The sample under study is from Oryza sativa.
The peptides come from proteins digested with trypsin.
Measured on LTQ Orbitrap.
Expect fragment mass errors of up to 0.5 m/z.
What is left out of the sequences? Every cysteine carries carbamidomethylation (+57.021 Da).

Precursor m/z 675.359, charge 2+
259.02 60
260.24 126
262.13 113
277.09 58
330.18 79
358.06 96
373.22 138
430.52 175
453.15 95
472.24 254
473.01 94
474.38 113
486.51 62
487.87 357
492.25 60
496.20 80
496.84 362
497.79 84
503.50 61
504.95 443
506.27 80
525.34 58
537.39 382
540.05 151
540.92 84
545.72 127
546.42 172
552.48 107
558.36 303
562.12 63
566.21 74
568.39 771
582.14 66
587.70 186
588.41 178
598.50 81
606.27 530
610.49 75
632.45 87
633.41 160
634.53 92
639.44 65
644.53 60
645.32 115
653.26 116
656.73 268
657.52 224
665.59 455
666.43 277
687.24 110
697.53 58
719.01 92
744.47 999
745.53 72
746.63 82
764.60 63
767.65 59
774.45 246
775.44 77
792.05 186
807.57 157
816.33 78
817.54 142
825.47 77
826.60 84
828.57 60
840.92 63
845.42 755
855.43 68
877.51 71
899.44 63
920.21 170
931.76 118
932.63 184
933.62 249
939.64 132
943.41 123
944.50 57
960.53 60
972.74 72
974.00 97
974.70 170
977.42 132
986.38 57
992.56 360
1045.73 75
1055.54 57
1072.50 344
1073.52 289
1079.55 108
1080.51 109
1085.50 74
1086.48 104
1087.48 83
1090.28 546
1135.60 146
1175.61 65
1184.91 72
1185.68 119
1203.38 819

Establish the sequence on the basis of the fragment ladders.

The precursor at m/z 675.359, charge 2+, has a neutral mass of 1348.703 Da.

Starting from water plus a proton (19.018), the y series reads from the C-terminus:
y2 260.24: +241.22 = possibly K/Q + L/I (order not shown)
y3 373.22: +112.98 = L/I
y5 558.36: +185.14 = possibly A + N, or G + K/Q (order not shown)
y6 687.24: +128.88 = E
y7 744.47: +57.23 = G
y8 845.42: +100.95 = T
y9 992.56: +147.14 = F
Gap from the last y ion to MH+: 357.15 = residues left unassigned

From a start of one proton (1.007), the b ions read from the N-terminal end:
b2 259.02: +258.01 = a mass that would fit E + E
b3 358.06: +99.04 = V
b4 504.95: +146.89 = F
b5 606.27: +101.32 = T
b 920.21: +313.94 = possibly K/Q + W (order not shown)
b 977.42: +57.21 = G
b 1090.28: +112.86 = L/I
b 1203.38: +113.10 = L/I
Subtract the last b ion from the whole peptide (MH+, less water): 128.32 = K/Q

b 920.21 plus y 558.36 differs from the neutral mass plus two protons by 127.85 = K/Q

That gives {258.01}VFTGE(K/Q)GLL(K/Q); these steps do not settle the rest. L is written for L/I.

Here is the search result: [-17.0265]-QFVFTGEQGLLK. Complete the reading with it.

258.01: [-17.0265]-QF, 258.100 by calculation
The whole peptide comes to 1348.703 Da, against 1348.703 measured.

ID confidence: 0.99
Fragment assignments:
259.02: b2
260.24: y2
330.18: a3
358.06: b3
373.22: y3
496.84: y9^2+
504.95: b4
546.42: y10^2+
558.36: y5
606.27: b5
645.32: b6-18
687.24: y6
744.47: y7
745.53: y7 13C
845.42: y8
920.21: b8
977.42: b9
992.56: y9
1072.50: b10-18
1073.52: b10-18 13C
1090.28: b10
1175.61: a11
1185.68: b11-18
1203.38: b11